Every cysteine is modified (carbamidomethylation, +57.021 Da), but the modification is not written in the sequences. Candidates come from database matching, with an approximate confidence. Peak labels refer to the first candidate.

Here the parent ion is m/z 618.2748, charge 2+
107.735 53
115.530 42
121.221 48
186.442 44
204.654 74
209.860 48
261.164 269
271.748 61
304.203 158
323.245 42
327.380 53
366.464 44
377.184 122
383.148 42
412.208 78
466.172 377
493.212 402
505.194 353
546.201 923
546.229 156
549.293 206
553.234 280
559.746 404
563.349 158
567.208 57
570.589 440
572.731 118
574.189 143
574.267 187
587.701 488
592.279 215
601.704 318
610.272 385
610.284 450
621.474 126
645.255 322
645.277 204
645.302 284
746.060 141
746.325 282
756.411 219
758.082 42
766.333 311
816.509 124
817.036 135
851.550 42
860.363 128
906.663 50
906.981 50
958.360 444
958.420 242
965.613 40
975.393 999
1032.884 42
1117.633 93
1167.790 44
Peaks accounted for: 546.20: y4 | 645.28: y5 | 746.33: y6 | 860.36: y7 | 975.39: y8 | 261.16: b2 | 958.36: y8-NH3
Proposed peptides:
1. LFDNTVGAY(ph)R 99%
Modified residues: phosphorylation on Y9 | Molecular formula: C52H79N14O19P | Calculated mass: 1234.5384 Da | Backbone bonds with an ion: 5 of 9 | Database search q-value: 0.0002 | Source protein: Transmembrane protein 223 (TMEM223, A0PJW6) | Measured neutral mass: 1234.535 Da | Residues whose order the peaks leave open: L1-F2, G7-R10

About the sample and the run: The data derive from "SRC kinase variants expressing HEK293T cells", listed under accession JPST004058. The sample analysed here came from Homo sapiens. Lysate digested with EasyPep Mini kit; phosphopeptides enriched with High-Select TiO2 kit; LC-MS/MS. Experimental condition: strain: HEK293T; material: cell lysate; extract: TiO2 phosphopeptide enrichment. The digest was prepared with trypsin.